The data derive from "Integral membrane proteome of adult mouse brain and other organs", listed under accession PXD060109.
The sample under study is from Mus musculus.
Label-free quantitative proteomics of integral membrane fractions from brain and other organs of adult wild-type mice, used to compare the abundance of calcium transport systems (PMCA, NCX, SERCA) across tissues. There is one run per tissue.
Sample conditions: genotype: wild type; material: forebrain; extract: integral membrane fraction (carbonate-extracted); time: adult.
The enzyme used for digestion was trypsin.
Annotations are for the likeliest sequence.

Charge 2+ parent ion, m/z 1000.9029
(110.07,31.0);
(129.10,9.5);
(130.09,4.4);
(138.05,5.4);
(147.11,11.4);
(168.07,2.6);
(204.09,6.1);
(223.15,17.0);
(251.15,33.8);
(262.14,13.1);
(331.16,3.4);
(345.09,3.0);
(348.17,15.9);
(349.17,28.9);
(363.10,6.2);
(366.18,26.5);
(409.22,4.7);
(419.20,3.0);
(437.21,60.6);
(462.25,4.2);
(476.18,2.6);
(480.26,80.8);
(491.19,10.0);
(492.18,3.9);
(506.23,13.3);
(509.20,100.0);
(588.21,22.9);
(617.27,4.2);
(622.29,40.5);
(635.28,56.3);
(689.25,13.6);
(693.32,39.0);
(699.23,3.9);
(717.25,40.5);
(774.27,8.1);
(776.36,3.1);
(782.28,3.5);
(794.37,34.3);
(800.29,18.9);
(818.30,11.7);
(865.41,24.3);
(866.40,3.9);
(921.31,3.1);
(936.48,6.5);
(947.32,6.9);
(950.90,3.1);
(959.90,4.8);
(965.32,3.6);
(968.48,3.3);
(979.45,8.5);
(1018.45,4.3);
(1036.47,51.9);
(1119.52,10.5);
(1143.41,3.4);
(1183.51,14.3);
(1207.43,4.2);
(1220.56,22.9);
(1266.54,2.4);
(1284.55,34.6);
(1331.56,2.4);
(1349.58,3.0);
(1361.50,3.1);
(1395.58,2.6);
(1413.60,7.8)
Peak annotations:
  110.07 Imm-H
  129.10 y1-H2O
  130.09 y1-NH3
  147.11 y1
  223.15 a2
  251.15 b2
  262.14 y2
  331.16 y3-H2O
  345.09 internal C[Carbamidomethyl]SD-H2O
  348.17 b3-H2O
  349.17 y3
  363.10 internal C[Carbamidomethyl]SD
  366.18 b3
  409.22 a4
  419.20 b4-H2O
  437.21 b4
  476.18 internal IC[Carbamidomethyl]SD
  491.19 y4-H2O
  492.18 y4-NH3
  509.20 y4
  588.21 b5
  622.29 y5
  689.25 a6
  693.32 y6
  699.23 b6-H2O
  717.25 b6
  776.36 y7-H2O
  794.37 y7
  800.29 b7-H2O
  818.30 b7
  865.41 y8
  947.32 b8-H2O
  979.45 y9
  1036.47 y10
  1183.51 y11
  1207.43 b11
  1220.56 y12-CH4SO
  1266.54 y12-H2O
  1284.55 y12
  1361.50 b13-H2O
  1395.58 y13-H2O
  1413.60 y13
Best candidate: HLDAC[Trioxidation]ETM[Oxidation]GNATAIC[Carbamidomethyl]SDK [high]
Modified residues: trioxidation on C5, oxidation on M8 and carbamidomethylation on C15
Calculated monoisotopic mass: 1999.7921 Da
Share of listed intensity explained: 77%
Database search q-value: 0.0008
Precursor neutral mass: 1999.791 Da